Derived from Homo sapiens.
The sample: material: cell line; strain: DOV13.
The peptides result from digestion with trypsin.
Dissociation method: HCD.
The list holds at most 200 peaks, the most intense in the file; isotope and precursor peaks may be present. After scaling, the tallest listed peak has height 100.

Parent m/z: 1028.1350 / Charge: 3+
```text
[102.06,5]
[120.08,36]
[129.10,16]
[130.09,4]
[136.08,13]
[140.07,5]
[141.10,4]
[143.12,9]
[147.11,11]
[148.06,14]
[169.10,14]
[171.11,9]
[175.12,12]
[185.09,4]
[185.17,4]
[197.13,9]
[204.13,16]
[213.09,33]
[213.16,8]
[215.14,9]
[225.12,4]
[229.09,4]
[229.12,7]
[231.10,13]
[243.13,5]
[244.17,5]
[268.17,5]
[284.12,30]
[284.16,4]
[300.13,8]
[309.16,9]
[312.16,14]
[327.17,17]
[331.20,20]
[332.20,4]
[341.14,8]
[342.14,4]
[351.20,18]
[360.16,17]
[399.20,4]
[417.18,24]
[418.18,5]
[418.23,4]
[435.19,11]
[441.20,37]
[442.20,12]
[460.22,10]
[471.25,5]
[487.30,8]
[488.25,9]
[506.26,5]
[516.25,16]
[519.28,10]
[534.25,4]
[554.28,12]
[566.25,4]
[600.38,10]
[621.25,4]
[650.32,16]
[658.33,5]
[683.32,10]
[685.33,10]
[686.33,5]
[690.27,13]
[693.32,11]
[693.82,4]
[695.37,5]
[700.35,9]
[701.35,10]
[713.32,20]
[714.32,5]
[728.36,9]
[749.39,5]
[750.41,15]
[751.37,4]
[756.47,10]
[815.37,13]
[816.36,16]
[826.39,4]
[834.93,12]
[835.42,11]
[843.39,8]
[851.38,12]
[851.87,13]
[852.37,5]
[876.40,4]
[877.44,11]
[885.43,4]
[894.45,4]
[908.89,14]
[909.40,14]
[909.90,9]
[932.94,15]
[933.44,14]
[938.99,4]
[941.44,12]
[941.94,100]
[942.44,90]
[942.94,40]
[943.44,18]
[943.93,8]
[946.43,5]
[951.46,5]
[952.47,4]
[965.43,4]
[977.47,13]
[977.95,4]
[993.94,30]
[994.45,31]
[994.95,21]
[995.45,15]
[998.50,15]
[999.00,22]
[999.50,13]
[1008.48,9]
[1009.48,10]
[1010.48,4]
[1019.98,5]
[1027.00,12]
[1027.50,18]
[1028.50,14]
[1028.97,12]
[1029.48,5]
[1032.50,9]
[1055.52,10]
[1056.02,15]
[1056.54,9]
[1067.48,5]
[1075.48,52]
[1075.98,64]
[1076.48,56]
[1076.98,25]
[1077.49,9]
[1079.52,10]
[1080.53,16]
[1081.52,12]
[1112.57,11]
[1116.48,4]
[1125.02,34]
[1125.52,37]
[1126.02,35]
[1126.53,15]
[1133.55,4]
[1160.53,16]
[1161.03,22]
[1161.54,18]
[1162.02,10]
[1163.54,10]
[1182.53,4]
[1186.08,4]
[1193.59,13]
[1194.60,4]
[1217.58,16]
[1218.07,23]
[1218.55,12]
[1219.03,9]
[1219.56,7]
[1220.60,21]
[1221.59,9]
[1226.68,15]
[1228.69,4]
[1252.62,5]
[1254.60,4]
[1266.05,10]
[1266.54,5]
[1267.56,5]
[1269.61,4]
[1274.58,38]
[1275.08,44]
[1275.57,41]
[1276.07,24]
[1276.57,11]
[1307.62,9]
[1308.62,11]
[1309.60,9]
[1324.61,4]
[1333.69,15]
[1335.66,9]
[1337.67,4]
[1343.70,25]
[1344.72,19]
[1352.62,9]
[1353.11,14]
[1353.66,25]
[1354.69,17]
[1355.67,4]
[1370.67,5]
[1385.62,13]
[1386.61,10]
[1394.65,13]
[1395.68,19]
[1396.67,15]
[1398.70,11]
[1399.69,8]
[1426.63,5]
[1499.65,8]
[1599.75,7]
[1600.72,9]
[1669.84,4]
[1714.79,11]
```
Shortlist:
- ETFGVNNAVYGIDAMNPSSRDDFTEFGK at M+1 90%
Theoretical neutral mass: 3080.3822 Da | Matched intensity: 39% | Cleavages seen: 18 of 27 | Protein's organism: Homo sapiens | Observed mass: 3081.383 Da (M+1 peak) | Residues whose order the peaks leave open: E1-T2, A14-M15, P17-D21, F23-E25
Fragment assignments: a1+ (102.06), immonium F (120.08), y1-H2O+ (129.10), y1-NH3+ (130.09), immonium Y (136.08), y1+ (147.11), y2+ (204.13), b2-H2O+ (213.09), b2+ (231.10), internal-NNA (300.13), y3+ (351.20), b3-H2O+ (360.16), internal-VNNA (399.20), b4-H2O+ (417.18), b4-H2O+ isotope (418.18), b4+ (435.19), a5+ (506.26), b5-H2O+ (516.25), b5+ (534.25), y12++ (693.32), y12++ isotope (693.82), y6+ (728.36), b8-H2O+ (815.37), b8-NH3+ (816.36), y7+ (843.39), y15++ (851.38), y15++ isotope (851.87), y15++ 2nd isotope (852.37), y16++ (908.89), y17++ (965.43), y18++ (993.94), y18++ isotope (994.45), y18++ 2nd isotope (994.95), y18++ 3rd isotope (995.45), y19++ (1075.48), y19++ isotope (1075.98), y19++ 2nd isotope (1076.48), y19++ 3rd isotope (1076.98), y20-NH3++ (1116.48), y20++ (1125.02), y20++ isotope (1125.52), y20++ 2nd isotope (1126.02), y20++ 3rd isotope (1126.53), y21++ (1160.53), y21++ isotope (1161.03), y21++ 2nd isotope (1161.54), y23-NH3++ (1266.05), y23-NH3++ isotope (1266.54), y23++ (1274.58), y23++ isotope (1275.08), y23++ 2nd isotope (1275.57), y23++ 3rd isotope (1276.07), y25++ (1352.62), y25++ isotope (1353.11), y12+ (1385.62), y13+ (1499.65)